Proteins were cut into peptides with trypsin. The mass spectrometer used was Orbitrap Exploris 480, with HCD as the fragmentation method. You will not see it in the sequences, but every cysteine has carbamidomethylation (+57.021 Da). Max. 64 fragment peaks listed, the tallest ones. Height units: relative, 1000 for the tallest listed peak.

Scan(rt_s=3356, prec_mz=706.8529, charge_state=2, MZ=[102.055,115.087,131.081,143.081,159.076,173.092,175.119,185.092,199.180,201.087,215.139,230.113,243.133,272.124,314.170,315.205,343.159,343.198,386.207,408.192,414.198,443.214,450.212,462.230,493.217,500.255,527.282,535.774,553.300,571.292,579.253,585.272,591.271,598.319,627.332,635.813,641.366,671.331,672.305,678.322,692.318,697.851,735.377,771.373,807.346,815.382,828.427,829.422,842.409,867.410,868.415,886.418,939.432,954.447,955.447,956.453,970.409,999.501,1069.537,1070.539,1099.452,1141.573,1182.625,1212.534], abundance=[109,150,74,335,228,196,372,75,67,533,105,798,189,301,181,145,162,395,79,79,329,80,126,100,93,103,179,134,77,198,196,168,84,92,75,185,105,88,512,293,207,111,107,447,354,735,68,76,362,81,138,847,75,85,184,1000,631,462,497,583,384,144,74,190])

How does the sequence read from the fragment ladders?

A precursor at m/z 706.8529 with charge 2+ means a neutral mass of 1411.691 Da.

Start at 19.018 (water plus a proton) and follow the y series from the C-terminus:
y1 175.119: +156.101 = R
y 450.212: +275.093 = a gap that fits M(+15.99) + Q (order open)
y 579.253: +129.041 = E
y 678.322: +99.069 = V
y 815.382: +137.060 = H
y 886.418: +71.036 = A
y 999.501: +113.083 = L/I
y 1070.539: +71.038 = A
y 1141.573: +71.034 = A
MH+ minus the last y ion: 271.13 = a gap that fits D + R (order open)

b fragments, read from the N-terminus, starting with one proton (1.007):
b2 143.081: +142.074 = tentatively A + A
b3 272.124: +129.043 = E
b4 343.159: +71.035 = A
b5 414.198: +71.039 = A
b6 527.282: +113.084 = L/I
b7 598.319: +71.037 = A
b8 735.377: +137.058 = H

Result: [142.074]EAALAHVE[275.093]R, incomplete where a mass is shown. L is written for L/I.

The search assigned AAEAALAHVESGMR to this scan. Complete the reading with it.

AA weighs 142.074, for the gap of 142.074.
SGM weighs 275.094, for the gap of 275.093.
Peptide mass: 1411.688 Da (calculated).

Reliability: near certain, 99%
Identified fragments: 102.055: E immonium; 115.087: a2; 143.081: b2; 173.092: int(AE-CO); 175.119: y1; 201.087: int(AE); 272.124: b3; 343.159: b4; 408.192: y7(2+); 414.198: b5; 450.212: y4; 500.255: y9(2+); 527.282: b6; 535.774: y10(2+); 571.292: y11(2+); 579.253: y5; 598.319: b7; 635.813: y12(2+); 671.331: y13(2+); 678.322: y6; 697.851: prec-H2O(2+); 735.377: b8; 815.382: y7; 868.415: y8-H2O; 886.418: y8; 999.501: y9; 1070.539: y10; 1141.573: y11
Likely also present: SAALLNAVSGTHDR, charge 2, m/z 706.37; its peaks: 159.076: b2; 230.113: b3; 343.198: b4; 585.272: y5; 672.305: y6; 771.373: y7; 842.409: y8; 956.453: y9; 1069.537: y10; 1182.625: y11